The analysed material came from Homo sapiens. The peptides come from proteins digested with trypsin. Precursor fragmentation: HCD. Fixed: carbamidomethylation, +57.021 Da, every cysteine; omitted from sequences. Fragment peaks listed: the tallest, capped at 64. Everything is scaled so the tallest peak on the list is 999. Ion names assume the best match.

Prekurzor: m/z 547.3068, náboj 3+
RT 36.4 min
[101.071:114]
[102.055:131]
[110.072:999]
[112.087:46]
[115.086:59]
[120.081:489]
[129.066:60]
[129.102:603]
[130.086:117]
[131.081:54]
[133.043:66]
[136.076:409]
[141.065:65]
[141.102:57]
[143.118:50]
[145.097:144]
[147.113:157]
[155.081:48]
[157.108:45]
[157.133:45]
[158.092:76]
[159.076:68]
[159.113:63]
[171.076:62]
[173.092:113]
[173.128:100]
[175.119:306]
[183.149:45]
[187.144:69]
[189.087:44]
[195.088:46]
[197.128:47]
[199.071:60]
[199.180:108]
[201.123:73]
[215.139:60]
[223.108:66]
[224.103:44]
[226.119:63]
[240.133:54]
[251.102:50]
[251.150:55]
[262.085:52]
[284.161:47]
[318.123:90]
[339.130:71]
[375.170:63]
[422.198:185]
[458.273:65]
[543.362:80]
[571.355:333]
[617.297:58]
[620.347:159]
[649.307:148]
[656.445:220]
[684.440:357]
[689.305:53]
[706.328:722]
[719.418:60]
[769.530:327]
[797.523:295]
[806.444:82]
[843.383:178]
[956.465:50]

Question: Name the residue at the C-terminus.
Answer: Arginine (R)

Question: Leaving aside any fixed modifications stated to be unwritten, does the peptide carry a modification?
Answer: Negative.

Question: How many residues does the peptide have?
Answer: 15 amino acid residues.

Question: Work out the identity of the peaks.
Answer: y1 (175.119), y6 (649.307), y7 (706.328), y8 (843.383), y8^2 (422.198), y9 (956.465), b4 (458.273), b5 (571.355), b6 (684.440), b7 (797.523), y1-H2O (157.108), y1-NH3 (158.092), y2-NH3 (318.123), y7-NH3 (689.305), a5 (543.362), a6 (656.445), a7 (769.530), internal GT-CO (131.081), internal GT-H2O (141.065), internal GT (159.076), internal ST-H2O (171.076), internal LS-CO (173.128), internal TL-CO (187.144), internal ST (189.087), internal HG (195.088), internal TL-H2O (197.128), internal LS (201.123), internal TL (215.139), internal LH (251.150), imm. H (110.072), imm. R-NH3 (112.087), imm. C(cam) (133.043)

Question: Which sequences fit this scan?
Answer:
1. RLSTLILHGGGTVCR, 0.99

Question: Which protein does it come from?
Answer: Telomeric repeat-binding factor 2-interacting protein 1 (TERF2IP, Q9NYB0), residues 41 to 55.

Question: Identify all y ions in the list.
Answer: y1, y6, y7, y8 and y9.

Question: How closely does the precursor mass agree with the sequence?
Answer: Calculated m/z 547.3069 implies an error of -0.1 ppm.

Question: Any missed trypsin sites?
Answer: Cleavage was missed after R1, for a total of 1.